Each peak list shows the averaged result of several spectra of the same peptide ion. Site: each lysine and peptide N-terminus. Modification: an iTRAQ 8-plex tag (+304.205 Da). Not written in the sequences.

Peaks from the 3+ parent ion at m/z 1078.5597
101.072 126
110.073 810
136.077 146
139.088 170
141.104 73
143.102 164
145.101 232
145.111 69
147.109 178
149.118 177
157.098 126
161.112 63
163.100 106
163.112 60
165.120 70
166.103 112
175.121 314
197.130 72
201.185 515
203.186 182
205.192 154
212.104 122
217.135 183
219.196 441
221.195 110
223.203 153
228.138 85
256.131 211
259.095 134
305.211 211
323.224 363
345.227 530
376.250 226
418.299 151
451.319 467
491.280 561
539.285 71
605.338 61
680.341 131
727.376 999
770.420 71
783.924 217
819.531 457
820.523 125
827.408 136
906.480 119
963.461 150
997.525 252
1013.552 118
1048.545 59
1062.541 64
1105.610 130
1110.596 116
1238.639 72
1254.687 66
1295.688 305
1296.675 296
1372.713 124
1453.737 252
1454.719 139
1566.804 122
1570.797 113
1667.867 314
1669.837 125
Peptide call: ADIRPTHNEDLPFQGGALGLFGYDLGR
Est. probability: 0.99
Modified residues: only the fixed ones
Calculated mass: 3232.6572 Da
Share of listed intensity explained: 50%
Backbone bonds with an ion: 14 of 26
Protein: Aminodeoxychorismate synthase component 1 (pabB, P05041)
Residues: 90-116
Organism: Escherichia coli
Order not shown by the fragments: I3-N8, E9-D10, F13-Q14, G16-A17, G19-L20, G22-D24, L25-G26
Annotated peaks: 175.121: y1 | 345.227: y3 | 680.341: y6 | 827.408: y7 | 997.525: y9 | 1110.596: y10 | 1238.639: y12 | 1295.688: y13 | 1570.797: y15 | 1667.867: y16 | 376.250: b1 | 491.280: b2 | 605.338: b8^2+ | 1453.737: b10 | 727.376: b10^2+ | 1566.804: b11 | 783.924: b11^2+ | 1062.541: b17^2+ | 101.072: Imm-Q | 110.073: Imm-H | 136.077: Imm-Y | 305.211: cleaved tag | 1296.675: y13 isotope | 1454.719: b10 isotope

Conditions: Organism: Escherichia coli. Ions fragmented via HCD.